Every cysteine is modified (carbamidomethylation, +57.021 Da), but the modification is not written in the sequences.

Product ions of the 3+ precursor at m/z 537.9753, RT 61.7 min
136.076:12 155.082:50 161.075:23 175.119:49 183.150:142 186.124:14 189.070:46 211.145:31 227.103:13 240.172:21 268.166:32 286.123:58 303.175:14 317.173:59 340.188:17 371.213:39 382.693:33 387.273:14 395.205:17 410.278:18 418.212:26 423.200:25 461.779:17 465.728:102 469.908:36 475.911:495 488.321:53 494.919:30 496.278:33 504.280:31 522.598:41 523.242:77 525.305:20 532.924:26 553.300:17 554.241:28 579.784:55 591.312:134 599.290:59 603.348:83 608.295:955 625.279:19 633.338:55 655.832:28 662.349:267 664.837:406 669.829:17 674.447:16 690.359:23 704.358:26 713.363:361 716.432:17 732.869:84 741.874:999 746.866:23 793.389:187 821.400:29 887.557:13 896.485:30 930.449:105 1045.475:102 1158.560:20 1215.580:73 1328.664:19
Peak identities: y1 (175.119) | y3 (387.273) | y4 (488.321) | y5 (603.348) | y6 (716.432) | b2 (186.124) | b5 (525.305) | b9 (896.485) | b10-H2O²⁺ (496.278)
ID: GKPEIIGSNLDTLVR [probable]
Monoisotopic mass: 1610.8992 Da
Precursor error: +3.0 ppm
Matched intensity: 5%
Bonds covered: 7 of 14
Observed mass: 1610.904 Da
Order not shown by the fragments: G1-K2, P3-I5, I6-N9, L13-V14
Probable second peptide in the scan: MGPIGLDHMASSIER [z=3] - b2 (189.070) | b3 (286.123) | y4 (504.280) | y5 (591.312) | y6 (662.349) | y7 (793.389) | b8 (821.400) | y8 (930.449) | y9 (1045.475) | y10 (1158.560) | y11 (1215.580) | y12 (1328.664)

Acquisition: Origin (species): Cricetulus griseus. The sample: strain: CHO-K1GS (non-antibody producing); material: cell pellet; medium: CD FortiCHO with 4 mM L-glutamine; treatment: cycloheximide before harvest; dose: 100 µg/ml for 5 min; time: 96 h (exponential phase). The digest was prepared with trypsin. Fragmentation: HCD; instrument: Orbitrap Eclipse.